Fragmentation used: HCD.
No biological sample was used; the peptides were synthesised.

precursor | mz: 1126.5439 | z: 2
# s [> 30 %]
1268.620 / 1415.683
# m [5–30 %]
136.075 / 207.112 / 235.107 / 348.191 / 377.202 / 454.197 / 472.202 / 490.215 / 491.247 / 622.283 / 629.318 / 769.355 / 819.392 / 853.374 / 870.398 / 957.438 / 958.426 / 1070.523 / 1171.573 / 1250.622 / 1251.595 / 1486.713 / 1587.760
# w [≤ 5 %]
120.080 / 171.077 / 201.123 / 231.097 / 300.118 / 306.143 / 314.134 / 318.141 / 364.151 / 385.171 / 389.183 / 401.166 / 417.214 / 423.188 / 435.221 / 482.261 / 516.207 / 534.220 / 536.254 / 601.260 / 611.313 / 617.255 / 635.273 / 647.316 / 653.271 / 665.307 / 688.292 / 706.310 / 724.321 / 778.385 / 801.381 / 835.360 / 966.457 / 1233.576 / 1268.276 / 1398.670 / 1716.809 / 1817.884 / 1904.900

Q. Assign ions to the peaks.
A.
377.202,y3
491.247,y4
622.283,y5
769.355,y6
870.398,y7
957.438,y8
1070.523,y9
1171.573,y10
1268.620,y11
1415.683,y12
1486.713,y13
1587.760,y14
1716.809,y15
1817.884,y16
1904.900,y17
235.107,b2
348.191,b3
435.221,b4
665.307,b6
853.374,y7-NH3
1250.622,y11-H2O
1251.595,y11-NH3
1398.670,y12-NH3
417.214,b4-H2O
647.316,b6-H2O
819.392,b8-H2O
966.457,b9-H2O
207.112,a2
201.123,int. IS
231.097,int. TE
120.080,immonium F
136.075,immonium Y

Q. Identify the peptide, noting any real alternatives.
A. {"YAISTETAFPTLSTFMNTEK": "99%"}